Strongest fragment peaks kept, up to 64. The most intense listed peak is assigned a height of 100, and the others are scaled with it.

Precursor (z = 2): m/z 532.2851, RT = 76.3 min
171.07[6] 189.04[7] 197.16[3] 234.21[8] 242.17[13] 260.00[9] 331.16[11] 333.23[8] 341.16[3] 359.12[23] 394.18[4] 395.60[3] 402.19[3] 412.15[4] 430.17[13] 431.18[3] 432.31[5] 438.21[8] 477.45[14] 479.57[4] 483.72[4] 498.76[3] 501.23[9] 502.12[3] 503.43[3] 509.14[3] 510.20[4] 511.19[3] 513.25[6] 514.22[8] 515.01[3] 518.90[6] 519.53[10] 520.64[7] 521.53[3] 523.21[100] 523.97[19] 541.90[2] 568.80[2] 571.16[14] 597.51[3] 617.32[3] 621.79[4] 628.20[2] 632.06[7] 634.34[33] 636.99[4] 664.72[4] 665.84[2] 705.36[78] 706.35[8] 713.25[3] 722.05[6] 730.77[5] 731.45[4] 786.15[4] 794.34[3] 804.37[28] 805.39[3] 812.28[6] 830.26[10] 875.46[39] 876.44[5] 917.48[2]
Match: STAVADSVVSK
Estimated confidence: confident, 99%
Runners-up: none
Modified residues: none; Intensity explained: 73%; Backbone bonds with an ion: 9 of 10; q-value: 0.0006; Protein: Sieve element occlusion (KIW84_063245, A0A9D4W9K0); Position in protein: 81-91; Taxon: Pisum sativum; Precursor neutral mass: 1062.556 Da; Order not fixed by the main ion series: S1-T2
Peaks accounted for: b2-H2O 171.07 | b2 189.04 | y2 234.21 | b3-H2O 242.17 | b3 260.00 | a4 331.16 | y3 333.23 | b4-H2O 341.16 | b4 359.12 | b5-H2O 412.15 | b5 430.17 | b5 iso1 431.18 | y4 432.31 | y5-H2O 501.23 | y5-H2O iso1 502.12 | y5 519.53 | p-H2O++ 523.21 | y6-NH3 617.32 | y6 634.34 | y7 705.36 | y7 iso1 706.35 | b8-H2O 713.25 | b8 731.45 | y8 804.37 | y8 iso1 805.39 | b9-H2O 812.28 | b9 830.26 | y9 875.46 | y9 iso1 876.44 | b10 917.48

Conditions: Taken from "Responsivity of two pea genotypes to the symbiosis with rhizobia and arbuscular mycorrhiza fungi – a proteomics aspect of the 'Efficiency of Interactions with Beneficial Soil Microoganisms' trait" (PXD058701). Sample species: Lathyrus oleraceus. Experimental condition: strain: k-3358 (low responsive); material: root; treatment: Rhizobium leguminosarum bv. viciae RCAM 1026 + arbuscular mycorrhizal fungi; time: 4 weeks growth; medium: non-sterile soil. The proteins underwent trypsin digestion. How were the spectra acquired? On LTQ Orbitrap, using CID. Low-resolution MS/MS; allow 0.5 m/z on fragment masses.